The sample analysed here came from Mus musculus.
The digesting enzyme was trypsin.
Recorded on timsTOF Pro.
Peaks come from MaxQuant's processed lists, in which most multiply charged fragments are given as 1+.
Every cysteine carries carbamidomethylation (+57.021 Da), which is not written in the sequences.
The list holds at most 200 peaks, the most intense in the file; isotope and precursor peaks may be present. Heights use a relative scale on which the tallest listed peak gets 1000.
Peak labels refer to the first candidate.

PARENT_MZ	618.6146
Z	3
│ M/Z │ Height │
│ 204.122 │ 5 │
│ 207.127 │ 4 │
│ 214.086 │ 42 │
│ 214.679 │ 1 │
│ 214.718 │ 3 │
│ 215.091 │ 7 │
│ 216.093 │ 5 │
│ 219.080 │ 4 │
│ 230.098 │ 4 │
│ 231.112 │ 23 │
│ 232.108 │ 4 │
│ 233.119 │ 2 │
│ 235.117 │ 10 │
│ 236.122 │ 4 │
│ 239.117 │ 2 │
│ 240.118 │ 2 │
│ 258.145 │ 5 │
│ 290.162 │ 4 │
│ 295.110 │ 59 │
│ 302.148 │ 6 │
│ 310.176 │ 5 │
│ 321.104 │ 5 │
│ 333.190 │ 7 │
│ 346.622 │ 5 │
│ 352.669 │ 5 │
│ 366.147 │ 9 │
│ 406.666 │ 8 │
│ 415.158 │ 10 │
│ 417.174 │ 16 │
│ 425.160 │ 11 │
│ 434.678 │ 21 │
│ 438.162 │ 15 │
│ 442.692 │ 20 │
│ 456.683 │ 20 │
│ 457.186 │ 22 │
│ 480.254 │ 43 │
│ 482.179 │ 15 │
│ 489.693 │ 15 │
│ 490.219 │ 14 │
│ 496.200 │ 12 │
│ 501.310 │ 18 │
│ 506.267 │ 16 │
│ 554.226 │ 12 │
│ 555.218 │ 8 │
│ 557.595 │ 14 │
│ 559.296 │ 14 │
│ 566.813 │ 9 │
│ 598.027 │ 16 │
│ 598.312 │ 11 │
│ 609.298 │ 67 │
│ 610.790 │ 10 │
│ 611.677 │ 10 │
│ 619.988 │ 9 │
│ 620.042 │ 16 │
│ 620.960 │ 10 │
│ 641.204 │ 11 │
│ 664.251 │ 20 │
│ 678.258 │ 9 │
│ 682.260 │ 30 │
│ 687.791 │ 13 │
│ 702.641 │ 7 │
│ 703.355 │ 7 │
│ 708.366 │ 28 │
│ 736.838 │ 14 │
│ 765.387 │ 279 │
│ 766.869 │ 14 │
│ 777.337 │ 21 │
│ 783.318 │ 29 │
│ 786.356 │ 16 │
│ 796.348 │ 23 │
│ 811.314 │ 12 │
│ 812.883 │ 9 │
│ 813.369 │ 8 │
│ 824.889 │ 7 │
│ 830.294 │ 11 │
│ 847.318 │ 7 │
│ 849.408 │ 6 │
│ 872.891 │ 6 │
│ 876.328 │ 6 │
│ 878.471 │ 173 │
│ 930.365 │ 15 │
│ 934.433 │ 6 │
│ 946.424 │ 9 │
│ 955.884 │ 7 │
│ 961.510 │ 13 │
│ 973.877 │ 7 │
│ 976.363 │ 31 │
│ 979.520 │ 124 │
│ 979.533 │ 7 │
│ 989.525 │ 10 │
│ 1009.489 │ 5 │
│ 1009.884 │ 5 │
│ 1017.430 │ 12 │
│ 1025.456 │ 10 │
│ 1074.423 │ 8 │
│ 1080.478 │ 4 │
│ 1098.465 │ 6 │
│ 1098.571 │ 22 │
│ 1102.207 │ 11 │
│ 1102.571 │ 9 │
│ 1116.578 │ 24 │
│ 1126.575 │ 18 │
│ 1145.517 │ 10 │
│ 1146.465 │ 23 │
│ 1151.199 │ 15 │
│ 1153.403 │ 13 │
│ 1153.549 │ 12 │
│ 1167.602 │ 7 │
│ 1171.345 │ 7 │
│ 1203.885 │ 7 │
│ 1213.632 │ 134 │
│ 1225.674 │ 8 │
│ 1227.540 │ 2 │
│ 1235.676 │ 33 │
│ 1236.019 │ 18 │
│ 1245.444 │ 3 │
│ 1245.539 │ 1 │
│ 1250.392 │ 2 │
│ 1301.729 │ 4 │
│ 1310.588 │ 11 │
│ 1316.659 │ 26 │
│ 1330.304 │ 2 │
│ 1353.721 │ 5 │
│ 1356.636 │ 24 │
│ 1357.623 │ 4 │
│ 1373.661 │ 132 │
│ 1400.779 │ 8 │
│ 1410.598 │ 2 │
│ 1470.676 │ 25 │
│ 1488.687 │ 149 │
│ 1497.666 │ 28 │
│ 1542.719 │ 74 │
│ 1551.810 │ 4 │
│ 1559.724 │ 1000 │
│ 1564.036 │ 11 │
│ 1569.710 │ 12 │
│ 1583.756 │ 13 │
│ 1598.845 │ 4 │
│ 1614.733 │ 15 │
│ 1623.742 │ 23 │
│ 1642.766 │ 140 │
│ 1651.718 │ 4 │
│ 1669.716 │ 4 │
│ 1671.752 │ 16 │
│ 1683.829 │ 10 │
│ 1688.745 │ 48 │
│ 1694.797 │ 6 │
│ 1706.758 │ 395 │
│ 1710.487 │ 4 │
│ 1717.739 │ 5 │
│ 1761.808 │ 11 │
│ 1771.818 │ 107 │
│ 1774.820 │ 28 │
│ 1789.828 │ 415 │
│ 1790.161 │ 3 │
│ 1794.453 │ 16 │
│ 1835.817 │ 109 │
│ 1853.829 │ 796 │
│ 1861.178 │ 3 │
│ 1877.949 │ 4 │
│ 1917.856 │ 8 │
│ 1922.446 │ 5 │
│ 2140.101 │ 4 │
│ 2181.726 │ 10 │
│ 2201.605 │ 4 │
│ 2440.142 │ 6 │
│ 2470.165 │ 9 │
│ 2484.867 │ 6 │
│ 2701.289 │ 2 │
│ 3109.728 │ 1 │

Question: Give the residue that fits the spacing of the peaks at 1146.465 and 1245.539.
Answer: They sit 99.074 apart, and that matches valine (V) (residue mass 99.068).

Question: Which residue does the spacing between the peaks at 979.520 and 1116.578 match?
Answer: With a residue mass of 137.059, histidine (H) matches the gap of 137.058.

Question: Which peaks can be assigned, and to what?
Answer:
* 219.08 = int M[+15.9949]A
* 231.11 = b2-CH4SO
* 235.12 = int PH
* 236.12 = int PH M+1
* 295.11 = b2
* 302.15 = b3-CH4SO
* 333.19 = y3
* 366.15 = b3
* 417.17 = b4-CH4SO
* 438.16 = b7^2
* 480.25 = y4
* 506.27 = int PHTIG
* 598.31 = y11-H2O^2
* 609.30 = y5
* 641.20 = b5
* 687.79 = b12^2
* 708.37 = y6
* 765.39 = y7
* 811.31 = b7-CH4SO
* 878.47 = y8
* 961.51 = y9-H2O
* 976.36 = b8
* 979.52 = y9
* 1098.57 = y10-H2O
* 1116.58 = y10
* 1146.47 = b10
* 1213.63 = y11
* 1245.54 = b11
* 1310.59 = b12-CH4SO
* 1356.64 = y12-NH3
* 1373.66 = y12
* 1470.68 = y13-H2O
* 1488.69 = y13
* 1559.72 = y14
* 1642.77 = y15-CH4SO
* 1688.75 = y15-H2O
* 1706.76 = y15
* 1853.83 = p

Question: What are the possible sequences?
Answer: FM[+15.9949]ADCPHTIGVEFGTR (confidence 99%)

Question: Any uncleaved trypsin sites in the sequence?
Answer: No site was missed.

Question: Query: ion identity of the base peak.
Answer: The peak at m/z 1559.724 is y14: the last 14 residues (ADCPHTIGVEFGTR), charge 1+.

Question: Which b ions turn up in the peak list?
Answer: b2, b3, b5, b7, b8, b10, b11 and b12.